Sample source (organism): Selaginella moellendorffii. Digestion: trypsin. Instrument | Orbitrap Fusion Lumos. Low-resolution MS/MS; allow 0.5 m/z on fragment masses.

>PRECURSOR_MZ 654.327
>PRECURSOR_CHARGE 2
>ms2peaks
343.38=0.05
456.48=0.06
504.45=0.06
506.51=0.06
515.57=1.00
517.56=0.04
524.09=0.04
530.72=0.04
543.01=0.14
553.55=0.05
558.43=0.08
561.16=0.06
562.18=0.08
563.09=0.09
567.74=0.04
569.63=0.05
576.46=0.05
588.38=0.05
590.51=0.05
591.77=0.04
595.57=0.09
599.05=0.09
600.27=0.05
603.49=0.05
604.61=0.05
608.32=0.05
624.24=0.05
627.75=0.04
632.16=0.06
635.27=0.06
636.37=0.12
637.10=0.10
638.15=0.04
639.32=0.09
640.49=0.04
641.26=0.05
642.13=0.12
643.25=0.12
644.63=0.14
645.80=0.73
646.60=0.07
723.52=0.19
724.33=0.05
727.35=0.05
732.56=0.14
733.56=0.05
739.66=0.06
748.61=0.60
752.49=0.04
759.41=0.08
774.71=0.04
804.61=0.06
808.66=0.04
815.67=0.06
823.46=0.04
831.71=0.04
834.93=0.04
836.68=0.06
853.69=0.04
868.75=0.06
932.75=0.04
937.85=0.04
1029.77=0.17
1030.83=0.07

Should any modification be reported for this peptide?
No, none to report.

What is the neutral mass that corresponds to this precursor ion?
In daltons, 1306.639, from (m/z − 1.00728) × 2.

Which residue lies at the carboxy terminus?
R = arginine.

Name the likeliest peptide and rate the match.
{"DYPTVEVSLER": 0.95}

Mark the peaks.
y9++: 515.57
precursor-H2O++: 645.80
y9+: 1029.77
y6+: 732.56
b5-H2O+: 558.43
y9+ isotope: 1030.83
b7+: 804.61
y4+: 504.45
b5+: 576.46
y6+ isotope: 733.56
y5+: 603.49
y7+: 831.71
y8+: 932.75